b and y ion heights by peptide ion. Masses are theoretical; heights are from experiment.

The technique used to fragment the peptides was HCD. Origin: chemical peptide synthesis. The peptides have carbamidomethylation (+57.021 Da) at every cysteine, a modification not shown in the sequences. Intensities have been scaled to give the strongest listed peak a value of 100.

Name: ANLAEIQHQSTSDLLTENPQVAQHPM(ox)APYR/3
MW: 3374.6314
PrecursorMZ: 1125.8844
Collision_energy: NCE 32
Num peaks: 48
175.119 18 y1
186.087 21 b2
299.171 31 b3
370.208 17 b4
435.235 21 y3
444.213 13 y7++
499.251 28 b5
506.272 11 y4
543.761 7 y9++
593.295 6 y10++
612.335 10 b6
653.308 11 y5
698.329 41 b13++
705.851 63 y12++
740.394 12 b7
750.360 100 y6
754.871 7 b14++
762.872 16 y13++
827.394 5 y14++
861.936 8 b16++
877.453 14 b8
877.918 5 y15++
887.419 38 y7
926.458 6 b17++
934.460 11 y16++
983.479 6 b18++
991.002 10 y17++
1005.511 19 b9
1015.478 19 y8
1032.006 10 b19++
1086.515 41 y9
1092.543 16 b10
1185.583 19 y10
1186.071 7 y21++
1193.591 7 b11
1250.100 6 y22++
1280.623 5 b12
1313.642 11 y11
1313.646 11 b24++
1382.659 7 y24++
1395.650 16 b13
1410.695 27 y12
1508.734 16 b14
1524.738 12 y13
1621.818 15 b15
1653.780 5 y14
1722.866 5 b16
1965.951 6 b18

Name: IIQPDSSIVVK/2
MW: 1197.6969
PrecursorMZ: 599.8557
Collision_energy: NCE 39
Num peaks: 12
147.113 43 y1
227.175 45 b2
246.181 42 y2
345.250 45 y3
355.234 9 b3
422.742 10 y8++
458.334 13 y4
545.366 15 y5
632.398 30 y6
747.425 24 y7
844.477 100 y8
972.536 8 y9